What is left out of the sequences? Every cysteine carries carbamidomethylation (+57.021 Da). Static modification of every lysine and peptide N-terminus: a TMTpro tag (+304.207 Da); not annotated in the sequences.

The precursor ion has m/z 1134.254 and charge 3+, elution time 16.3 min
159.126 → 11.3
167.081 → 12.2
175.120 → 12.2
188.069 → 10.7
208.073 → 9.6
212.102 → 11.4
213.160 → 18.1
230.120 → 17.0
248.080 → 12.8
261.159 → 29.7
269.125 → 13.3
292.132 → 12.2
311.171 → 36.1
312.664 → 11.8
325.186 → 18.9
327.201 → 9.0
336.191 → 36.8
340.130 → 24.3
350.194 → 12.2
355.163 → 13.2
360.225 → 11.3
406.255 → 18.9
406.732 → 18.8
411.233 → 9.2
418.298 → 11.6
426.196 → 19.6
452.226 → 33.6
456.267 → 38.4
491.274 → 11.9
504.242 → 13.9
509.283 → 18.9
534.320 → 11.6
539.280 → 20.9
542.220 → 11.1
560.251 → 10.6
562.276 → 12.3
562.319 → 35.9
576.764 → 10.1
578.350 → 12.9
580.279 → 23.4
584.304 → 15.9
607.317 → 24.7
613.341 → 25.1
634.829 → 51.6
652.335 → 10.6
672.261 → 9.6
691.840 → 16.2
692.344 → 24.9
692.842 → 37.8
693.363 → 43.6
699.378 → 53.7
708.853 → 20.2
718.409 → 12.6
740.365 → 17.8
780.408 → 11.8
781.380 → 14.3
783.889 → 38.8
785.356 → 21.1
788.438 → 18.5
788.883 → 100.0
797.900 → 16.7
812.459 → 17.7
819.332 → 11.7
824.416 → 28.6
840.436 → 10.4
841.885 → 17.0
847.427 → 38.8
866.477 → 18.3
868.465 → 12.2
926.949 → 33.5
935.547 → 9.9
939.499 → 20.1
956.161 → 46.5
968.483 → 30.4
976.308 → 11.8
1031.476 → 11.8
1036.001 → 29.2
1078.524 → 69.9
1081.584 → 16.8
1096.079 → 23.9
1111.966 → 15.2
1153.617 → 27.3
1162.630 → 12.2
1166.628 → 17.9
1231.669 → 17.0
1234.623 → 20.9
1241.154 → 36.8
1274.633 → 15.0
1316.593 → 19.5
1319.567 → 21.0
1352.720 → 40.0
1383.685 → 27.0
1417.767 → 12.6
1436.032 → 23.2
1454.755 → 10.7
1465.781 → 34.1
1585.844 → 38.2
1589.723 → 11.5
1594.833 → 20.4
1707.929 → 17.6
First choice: DAAHLVNQDDPNVLEIWNLVFIQYNR
Estimated confidence: confident
Formula: C148[13C]7H235N39[15N]2O45 | Calculated mass: 3399.7536 Da | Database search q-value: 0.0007 | Source protein: Alanine--tRNA ligase, cytoplasmic (AARS1, P49588) | Organism: Homo sapiens | Precursor neutral mass: 3399.740 Da | Stretches of unproven order: D1-A2, N7-Q8, P11-N12, N18-L19, Y24-N25
Fragment ions:
ion	m/z
y(1)	175.12
int. PNV	311.17
int. LVN	327.20
b(4)^2	350.19
int. LVF	360.23
b(5)^2	406.73
int. DPNV	426.20
y(3)	452.23
b(6)^2	456.27
b(2)	491.27
a(3)	534.32
y(4)-H2O	562.28
b(3)	562.32
y(4)	580.28
b(9)^2	634.83
b(10)^2	692.34
b(10)^2+i	692.84
y(5)	693.36
b(4)	699.38
b(12)-H2O^2	788.88
b(12)^2	797.90
b(5)	812.46
y(6)	840.44
b(13)^2	847.43
y(7)	939.50
b(15)^2	968.48
b(8)	1153.62
y(9)	1166.63
y(10)	1352.72
b(10)	1383.69
y(11)	1465.78
y(12)	1594.83
y(13)	1707.93

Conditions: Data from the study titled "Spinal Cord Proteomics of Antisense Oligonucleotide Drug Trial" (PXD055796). The sample analysed here came from Homo sapiens. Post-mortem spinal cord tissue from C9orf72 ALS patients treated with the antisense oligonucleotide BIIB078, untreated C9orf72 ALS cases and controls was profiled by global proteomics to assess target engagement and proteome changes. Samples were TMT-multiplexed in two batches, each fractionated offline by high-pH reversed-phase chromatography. Recorded for this sample: run type: fraction series; material: spinal cord tissue; extract: high-pH reversed-phase peptide fraction; fraction: 06. Protease: trypsin. Fragmentation: HCD; instrument: Orbitrap Astral.